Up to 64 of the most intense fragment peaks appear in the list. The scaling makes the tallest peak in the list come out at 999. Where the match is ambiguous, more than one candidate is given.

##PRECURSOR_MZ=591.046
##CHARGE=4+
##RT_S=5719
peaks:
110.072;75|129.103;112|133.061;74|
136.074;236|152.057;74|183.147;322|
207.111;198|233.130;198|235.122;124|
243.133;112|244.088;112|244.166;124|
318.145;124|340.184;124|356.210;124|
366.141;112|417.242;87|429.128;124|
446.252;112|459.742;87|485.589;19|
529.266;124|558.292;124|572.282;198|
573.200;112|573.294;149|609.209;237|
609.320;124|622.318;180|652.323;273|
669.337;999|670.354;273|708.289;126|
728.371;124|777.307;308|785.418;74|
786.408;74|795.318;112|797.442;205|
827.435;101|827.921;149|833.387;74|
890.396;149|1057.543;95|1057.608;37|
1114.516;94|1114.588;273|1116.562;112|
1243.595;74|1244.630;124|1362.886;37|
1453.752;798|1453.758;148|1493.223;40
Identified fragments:
| m/z | ion |
|---|---|
| 110.072 | imm(H) |
| 136.074 | imm(Y) |
| 243.133 | int. IE |
| 318.145 | int. GPY |
| 429.128 | b4-NH3 |
| 609.209 | b5 |
| 622.318 | y10 2+ |
| 652.323 | y5-NH3 |
| 669.337 | y5 |
| 670.354 | y11-NH3 2+ |
| 708.289 | b6 |
| 777.307 | b7-H2O |
| 795.318 | b7 |
| 797.442 | y6 |
| 827.435 | y14 2+ |
| 890.396 | b8-H2O |
| 1057.543 | y8 |
| 1114.588 | y9 |
| 1453.758 | y12 |
Likeliest peptide: DQSDYVSIPIEGPYKPPHYR
Confidence in the match: fairly confident, 90%
Lower-ranked matches: none
Mods: none | Chemical formula: C108H157N27O33 | Monoisotopic mass: 2360.1437 Da | Bonds covered: 9 of 19 | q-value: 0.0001 | Stretches of unproven order: D1-Y5, P9-I10, P13-Y14, P16-R20

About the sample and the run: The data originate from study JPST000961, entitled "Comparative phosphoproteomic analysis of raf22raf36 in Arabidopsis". Organism of origin: Arabidopsis thaliana. The study examines how the Raf-like kinases Raf36 and Raf22, which act downstream of SnRK2 kinases, shape abscisic acid (ABA) signalling in Arabidopsis. Phosphoproteomes of wild-type and raf22raf36-1 double mutant plants were compared to find proteins phosphorylated downstream of these kinases. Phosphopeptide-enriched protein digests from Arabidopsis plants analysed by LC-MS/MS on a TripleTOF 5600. For digestion, trypsin was used. Spectra from TripleTOF 5600.